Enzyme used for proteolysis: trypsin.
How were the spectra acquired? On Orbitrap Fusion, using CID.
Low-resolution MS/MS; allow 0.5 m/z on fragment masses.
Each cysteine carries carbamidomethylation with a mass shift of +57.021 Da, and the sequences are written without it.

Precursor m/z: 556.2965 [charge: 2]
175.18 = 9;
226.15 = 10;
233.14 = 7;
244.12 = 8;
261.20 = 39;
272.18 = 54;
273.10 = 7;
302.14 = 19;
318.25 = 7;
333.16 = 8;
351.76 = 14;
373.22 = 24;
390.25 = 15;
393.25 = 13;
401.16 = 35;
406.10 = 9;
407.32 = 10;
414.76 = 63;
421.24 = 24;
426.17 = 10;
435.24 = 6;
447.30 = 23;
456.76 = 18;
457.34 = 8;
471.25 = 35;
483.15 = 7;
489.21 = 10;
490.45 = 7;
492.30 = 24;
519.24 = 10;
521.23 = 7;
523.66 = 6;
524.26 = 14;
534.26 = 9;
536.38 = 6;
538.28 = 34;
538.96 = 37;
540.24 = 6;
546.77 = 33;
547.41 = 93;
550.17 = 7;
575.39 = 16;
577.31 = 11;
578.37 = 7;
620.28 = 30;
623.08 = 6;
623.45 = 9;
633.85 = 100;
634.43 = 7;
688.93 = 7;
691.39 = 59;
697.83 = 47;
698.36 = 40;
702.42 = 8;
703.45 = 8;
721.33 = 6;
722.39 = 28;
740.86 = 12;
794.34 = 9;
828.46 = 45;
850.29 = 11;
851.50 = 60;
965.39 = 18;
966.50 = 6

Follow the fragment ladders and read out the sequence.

Neutral precursor mass: 1110.578 Da, from m/z 556.2965 at charge 2+.

Take water plus a proton (19.018) as the start and read the y series from the C-terminus:
y2 261.20: +242.18 = a gap, perhaps E + L/I, or K/Q + N
y3 390.25: +129.05 = E
y4 489.21: +98.96 = V
y5 620.28: +131.07 = M
y6 691.39: +71.11 = A
y7 828.46: +137.07 = H
Subtracting the last y ion from MH+: 283.13 = a gap, perhaps P + W

b fragments, read from the N-terminus, starting with one proton (1.007):
b 421.24: +420.23 = residues not identified by this step
b 492.30: +71.06 = A
b 623.45: +131.15 = M
b 722.39: +98.94 = V
b 851.50: +129.11 = E
b 965.39: +113.89 = N
Gap from the last b ion to MH+ - H2O: 128.19 = K/Q

So far the sequence reads <gap 283.13>HAMVEN(K/Q), with masses in place of the unread parts.

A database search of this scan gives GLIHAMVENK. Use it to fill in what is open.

GLI accounts for the 283.13 gap (calc. 283.190).
The peptide's calculated mass is 1110.586 Da.

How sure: 99%
Peaks accounted for: 244.12 y2-NH3 | 261.20 y2 | 373.22 y3-NH3 | 390.25 y3 | 393.25 a4 | 414.76 y7^2 | 421.24 b4 | 471.25 y8^2 or y4-H2O | 489.21 y4 | 492.30 b5 | 547.41 parent-H2O^2 | 620.28 y5 | 623.45 b6 | 691.39 y6 | 722.39 b7 | 828.46 y7 | 851.50 b8 | 965.39 b9 | 966.50 b9 13C